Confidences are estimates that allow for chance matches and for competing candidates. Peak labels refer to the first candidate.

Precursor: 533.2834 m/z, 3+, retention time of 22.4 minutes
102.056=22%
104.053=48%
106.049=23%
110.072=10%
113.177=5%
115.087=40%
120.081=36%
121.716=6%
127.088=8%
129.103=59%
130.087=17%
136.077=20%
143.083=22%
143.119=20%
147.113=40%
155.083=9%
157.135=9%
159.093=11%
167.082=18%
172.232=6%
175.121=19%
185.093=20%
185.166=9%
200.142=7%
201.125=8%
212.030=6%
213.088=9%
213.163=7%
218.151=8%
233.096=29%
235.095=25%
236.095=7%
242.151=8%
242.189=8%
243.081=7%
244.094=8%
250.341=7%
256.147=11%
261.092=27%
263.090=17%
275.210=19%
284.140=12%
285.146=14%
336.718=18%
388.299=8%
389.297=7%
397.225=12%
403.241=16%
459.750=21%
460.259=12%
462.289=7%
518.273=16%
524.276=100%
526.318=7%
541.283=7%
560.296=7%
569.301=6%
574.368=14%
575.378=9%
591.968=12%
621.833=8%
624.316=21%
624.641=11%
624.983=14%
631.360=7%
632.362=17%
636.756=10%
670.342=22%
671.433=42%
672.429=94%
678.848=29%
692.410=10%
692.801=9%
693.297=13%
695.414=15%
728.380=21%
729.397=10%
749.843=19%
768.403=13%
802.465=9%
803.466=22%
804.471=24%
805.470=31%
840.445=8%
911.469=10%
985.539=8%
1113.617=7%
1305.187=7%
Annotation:
* 147.113 = y1 +K
* 218.151 = y2 +A
* 985.539 = y8
* 678.848 = y11(2+) +NEQ
* 728.380 = y12(2+) +V
* 143.083 = b2 +AA
* 242.151 = b3 +V
* 129.103 = y1-H2O
* 130.087 = y1-NH3
* 200.142 = y2-H2O
* 201.125 = y2-NH3
* 115.087 = a2
* 102.056 = imm. E
* 120.081 = imm. F
* 136.077 = imm. Y
Suggested sequence: AAVNEQTYKDFLAK
Estimated probability: 90%
Calculated mass: 1596.8148 Da
Precursor mass error: +8.5 ppm
Cleavages seen: 5 of 13
Taxon: Acididesulfobacillus acetoxydans
Measured neutral mass: 1596.828 Da
Order not fixed by the main ion series: N4-Q6, T7-L12

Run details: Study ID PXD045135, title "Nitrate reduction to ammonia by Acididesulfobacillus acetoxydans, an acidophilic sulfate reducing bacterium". The sample derives from Acididesulfobacillus acetoxydans. Sample details: strain: DSM 29876; material: cells; medium: anoxic basal medium with glycerol and yeast extract; time: mid-exponential phase; treatment: nitrate as electron acceptor (20 mM nitrate). Digestion protease: trypsin. The instrument was Orbitrap Exploris 480, and the fragmentation method was HCD.